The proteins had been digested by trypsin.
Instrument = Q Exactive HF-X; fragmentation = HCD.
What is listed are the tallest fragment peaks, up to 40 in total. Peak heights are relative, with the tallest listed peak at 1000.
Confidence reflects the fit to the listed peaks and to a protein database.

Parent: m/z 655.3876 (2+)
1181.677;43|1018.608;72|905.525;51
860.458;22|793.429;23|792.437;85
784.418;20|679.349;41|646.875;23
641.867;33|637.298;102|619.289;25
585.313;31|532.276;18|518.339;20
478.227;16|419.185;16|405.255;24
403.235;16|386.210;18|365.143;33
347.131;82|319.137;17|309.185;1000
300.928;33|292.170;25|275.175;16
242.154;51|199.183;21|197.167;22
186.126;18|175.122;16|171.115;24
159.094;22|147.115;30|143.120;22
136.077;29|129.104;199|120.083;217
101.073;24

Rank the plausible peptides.
KYLILFEQQK - very high, 99%

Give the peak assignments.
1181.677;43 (y9)|1018.608;72 (y8)|905.525;51 (y7)
860.458;22 (unknown)|793.429;23 (unknown)|792.437;85 (y6)
784.418;20 (unknown)|679.349;41 (y5)|646.875;23 (precursor-NH3++)
641.867;33 (unknown)|637.298;102 (unknown)|619.289;25 (unknown)
585.313;31 (unknown)|532.276;18 (y4)|518.339;20 (b4)
478.227;16 (unknown)|419.185;16 (unknown)|405.255;24 (b3)
403.235;16 (y3)|386.210;18 (y3-NH3)|365.143;33 (unknown)
347.131;82 (unknown)|319.137;17 (unknown)|309.185;1000 (unknown)
300.928;33 (unknown)|292.170;25 (b2)|275.175;16 (y2)
242.154;51 (unknown)|199.183;21 (unknown)|197.167;22 (unknown)
186.126;18 (unknown)|175.122;16 (unknown)|171.115;24 (unknown)
159.094;22 (unknown)|147.115;30 (y1)|143.120;22 (unknown)
136.077;29 (imm Y)|129.104;199 (y1-H2O)|120.083;217 (imm F)
101.073;24 (imm Q)

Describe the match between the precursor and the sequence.
Taking 655.3794 as the calculated m/z, the error equals +12.6 ppm.

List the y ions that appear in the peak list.
y1, y2, y3, y4, y5, y6, y7, y8 and y9.

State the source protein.
Elongation factor G-binding protein (RAK27_00475, A0AAW9JWP8, Carnobacterium maltaromaticum), residues 130 to 139.

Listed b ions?
b2, b3 and b4.